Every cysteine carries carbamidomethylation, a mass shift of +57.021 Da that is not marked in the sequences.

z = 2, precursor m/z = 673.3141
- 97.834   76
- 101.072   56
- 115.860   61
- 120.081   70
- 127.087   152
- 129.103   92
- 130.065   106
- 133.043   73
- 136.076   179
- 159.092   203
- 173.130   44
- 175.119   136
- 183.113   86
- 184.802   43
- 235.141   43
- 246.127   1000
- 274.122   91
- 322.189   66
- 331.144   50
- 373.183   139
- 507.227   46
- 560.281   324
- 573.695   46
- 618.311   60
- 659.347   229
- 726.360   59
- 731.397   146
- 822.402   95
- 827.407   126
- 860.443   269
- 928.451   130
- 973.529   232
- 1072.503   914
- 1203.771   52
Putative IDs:
  CIGSTTFQEFR (0.99)
Mods: only the fixed ones
Matched intensity: 50%
Bonds covered: 7 of 10
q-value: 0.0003
Marked peaks: 175.119 [y1] | 322.189 [y2] | 726.360 [y5] | 827.407 [y6] | 928.451 [y7] | 1072.503 [y9] | 274.122 [b2] | 331.144 [b3] | 133.043 [a1] | 246.127 [a2] | 101.072 [Q immonium] | 120.081 [F immonium]

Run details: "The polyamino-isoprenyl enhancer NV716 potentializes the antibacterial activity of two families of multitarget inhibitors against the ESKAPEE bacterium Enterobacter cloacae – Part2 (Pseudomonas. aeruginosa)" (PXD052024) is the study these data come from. The sample was sourced from Pseudomonas aeruginosa BWHPSA046. Recorded for this sample: strain: PAO1; material: total cell lysate; extract: streptavidin enrichment of desthiobiotin-clicked proteins. Proteolysis: trypsin. The mass spectrometer was Q Exactive Plus. Note that fragments of known charge are reported as if singly charged.